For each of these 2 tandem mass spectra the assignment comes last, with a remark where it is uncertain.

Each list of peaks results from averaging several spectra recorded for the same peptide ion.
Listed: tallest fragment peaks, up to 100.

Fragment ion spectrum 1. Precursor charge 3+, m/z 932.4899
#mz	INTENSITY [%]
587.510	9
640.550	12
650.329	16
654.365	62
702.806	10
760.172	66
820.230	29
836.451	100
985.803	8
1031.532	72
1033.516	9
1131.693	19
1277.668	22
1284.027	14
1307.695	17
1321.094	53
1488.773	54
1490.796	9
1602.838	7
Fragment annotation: 1031.532 -> y10; 654.365 -> b8^2; 1488.773 -> y14; 1277.668 -> y12; 1307.695 -> b8; 650.329 -> b4; 1602.838 -> y15
Match: [+229.1629]-AGEYADK[+229.1629]NPNFVGC[+57.0215]VEGALGIR - 0.60

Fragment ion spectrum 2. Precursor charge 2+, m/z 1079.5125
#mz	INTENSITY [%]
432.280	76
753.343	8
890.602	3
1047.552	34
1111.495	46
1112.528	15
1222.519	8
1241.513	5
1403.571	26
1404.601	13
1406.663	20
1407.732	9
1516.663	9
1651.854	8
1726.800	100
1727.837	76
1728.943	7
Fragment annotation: 1726.800 -> y14; 1047.552 -> b7; 1403.571 -> y11; 1516.663 -> y12; 1222.519 -> y10-H2O
Match: [+229.1629]-SDPLLYEPFDEDFEGR - 0.90
Modifications: a TMT 6/10/11-plex tag on the N-terminus; Intensity explained: 38%

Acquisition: Sample organism: Zea mays. Dissociation method: CID.